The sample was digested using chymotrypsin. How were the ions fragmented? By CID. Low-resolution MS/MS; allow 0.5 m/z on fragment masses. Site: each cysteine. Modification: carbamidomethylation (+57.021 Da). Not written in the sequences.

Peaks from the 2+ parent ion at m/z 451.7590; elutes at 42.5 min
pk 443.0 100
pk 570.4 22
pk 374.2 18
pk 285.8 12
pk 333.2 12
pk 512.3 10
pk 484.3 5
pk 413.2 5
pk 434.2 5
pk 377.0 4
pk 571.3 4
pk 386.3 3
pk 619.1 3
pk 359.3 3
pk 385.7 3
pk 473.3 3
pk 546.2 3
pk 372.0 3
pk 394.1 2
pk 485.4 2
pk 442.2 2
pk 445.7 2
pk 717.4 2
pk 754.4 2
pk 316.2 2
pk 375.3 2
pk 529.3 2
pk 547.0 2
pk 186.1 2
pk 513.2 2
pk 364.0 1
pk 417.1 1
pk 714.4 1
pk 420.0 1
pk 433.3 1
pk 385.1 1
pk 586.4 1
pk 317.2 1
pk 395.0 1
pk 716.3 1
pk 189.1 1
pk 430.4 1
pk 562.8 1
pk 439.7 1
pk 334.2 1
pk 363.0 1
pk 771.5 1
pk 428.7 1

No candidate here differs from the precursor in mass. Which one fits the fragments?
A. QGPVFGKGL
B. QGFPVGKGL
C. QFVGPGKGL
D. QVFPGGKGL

B fits best.

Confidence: near certain
Labelled peaks: y4 at 374.2 | y5 at 473.3 | y6 at 570.4 | y6^2 at 285.8 | y7^2 at 359.3 | b3 at 333.2 | b8^2 at 386.3 | b4-NH3 at 413.2 | b5-NH3 at 512.3 | parent-H2O^2 at 443.0 | y4+i at 375.3 | b5-NH3+i at 513.2 | y6+i at 571.3